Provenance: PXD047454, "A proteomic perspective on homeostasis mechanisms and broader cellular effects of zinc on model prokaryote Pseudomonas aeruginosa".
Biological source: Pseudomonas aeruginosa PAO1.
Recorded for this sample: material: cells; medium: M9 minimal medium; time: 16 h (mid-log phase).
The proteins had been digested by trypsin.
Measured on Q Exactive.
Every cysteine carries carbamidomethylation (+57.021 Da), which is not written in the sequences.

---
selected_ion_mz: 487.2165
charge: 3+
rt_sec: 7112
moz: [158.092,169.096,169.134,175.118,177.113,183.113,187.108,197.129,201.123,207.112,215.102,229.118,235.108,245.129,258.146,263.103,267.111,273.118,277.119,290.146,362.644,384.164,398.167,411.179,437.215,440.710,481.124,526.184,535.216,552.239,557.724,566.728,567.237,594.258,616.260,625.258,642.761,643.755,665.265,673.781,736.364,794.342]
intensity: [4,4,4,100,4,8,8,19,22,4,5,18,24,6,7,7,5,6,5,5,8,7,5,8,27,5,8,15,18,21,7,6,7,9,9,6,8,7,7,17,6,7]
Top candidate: LDVATGEAIDFDR with a calcium ion in place of two protons (+37.947 Da) (unlocalised) - strong, 90%
Protein match: Large ribosomal subunit protein bL21 (rplU, Q9HVL6) | Precursor neutral mass: 1458.628 Da
Fragment annotation:
175.12,y1 +R
290.15,y2 +D
437.22,y3 +F
552.24,y4 +D
736.36,y6 +AI
566.73,y10++
616.26,y11++ +V
411.18,y11+++
673.78,y12++ +D
229.12,b2 +LD
158.09,y1-NH3
273.12,y2-NH3
535.22,y4-NH3
557.72,y10-H2O++
665.27,y12-NH3++
201.12,a2
187.11,internal DV-CO
215.10,internal DV
235.11,internal DF-CO
263.10,internal DF